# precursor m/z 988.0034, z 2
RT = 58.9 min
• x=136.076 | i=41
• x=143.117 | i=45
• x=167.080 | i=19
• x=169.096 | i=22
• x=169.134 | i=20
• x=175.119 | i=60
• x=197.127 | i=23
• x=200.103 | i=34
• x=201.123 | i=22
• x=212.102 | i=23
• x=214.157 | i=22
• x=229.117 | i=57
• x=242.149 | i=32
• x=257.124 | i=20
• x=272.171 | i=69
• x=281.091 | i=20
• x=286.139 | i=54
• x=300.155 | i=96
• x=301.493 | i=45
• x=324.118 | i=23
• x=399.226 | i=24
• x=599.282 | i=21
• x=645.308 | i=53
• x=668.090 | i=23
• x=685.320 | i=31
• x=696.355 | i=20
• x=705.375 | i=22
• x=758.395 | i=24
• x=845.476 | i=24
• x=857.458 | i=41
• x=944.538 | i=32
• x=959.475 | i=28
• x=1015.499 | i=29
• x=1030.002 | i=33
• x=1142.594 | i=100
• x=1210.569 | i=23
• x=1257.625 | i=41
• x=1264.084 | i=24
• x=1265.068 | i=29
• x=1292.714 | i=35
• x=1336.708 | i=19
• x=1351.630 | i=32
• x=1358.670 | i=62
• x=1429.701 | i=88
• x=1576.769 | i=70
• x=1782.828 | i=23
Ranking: {"IDAVFATDGVEVLGC[+57.0215]GVPR": "confident"}
Mods: carbamidomethylation on C15
Formula: C86H139N23O28S
Calculated mass: 1973.9881 Da
Neutral mass: 1973.992 Da
Order not shown by the fragments: I1-D2, G9-E11, G14-V17
Fragment annotation: int VP-CO 169.134; y(1) 175.119; int VP 197.127; a(2) 201.123; b(2) 229.117; y(2) 272.171; int DAV 286.139; b(3) 300.155; b(4) 399.226; y(6) 645.308; y(7) 758.395; y(8) 857.458; y(11) 1142.594; y(12) 1257.625; y(13) 1358.670; y(14) 1429.701; y(15) 1576.769

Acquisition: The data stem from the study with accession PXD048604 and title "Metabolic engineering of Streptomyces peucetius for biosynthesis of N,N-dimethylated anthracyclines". Sample: Streptomyces peucetius subsp. caesius. Proteins were subjected to digestion with trypsin. Fragmentation by HCD; spectra measured on Q Exactive HF.